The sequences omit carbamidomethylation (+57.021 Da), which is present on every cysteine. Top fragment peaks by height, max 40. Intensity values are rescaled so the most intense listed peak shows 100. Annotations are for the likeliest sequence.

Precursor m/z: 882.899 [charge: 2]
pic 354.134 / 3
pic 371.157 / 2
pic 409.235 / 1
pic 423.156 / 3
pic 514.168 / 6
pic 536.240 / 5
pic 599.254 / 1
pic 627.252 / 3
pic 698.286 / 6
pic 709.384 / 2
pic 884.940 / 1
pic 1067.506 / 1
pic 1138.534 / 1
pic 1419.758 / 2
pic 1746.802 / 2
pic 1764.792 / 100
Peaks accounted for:
| m/z | ion |
|---|---|
| 409.235 | y(3) +YVK |
| 709.384 | y(6) +GKD |
| 1067.506 | y(9) +WGD |
| 1138.534 | y(10) +A |
| 354.134 | b(3) +(pyro)-QNQ |
| 514.168 | b(4) +C |
| 627.252 | b(5) +L |
| 698.286 | b(6) +A |
| 599.254 | a(5) |
| 1764.792 | p |
Sequence: (pyro)-QNQCLAWGDGKDYVK
Estimated confidence: 0.90
PTMs: cyclisation to pyroglutamate on the N-terminus | Bond coverage: 6 of 14 | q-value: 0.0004 | Neutral mass: 1763.783 Da

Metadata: The peptides result from digestion with trypsin.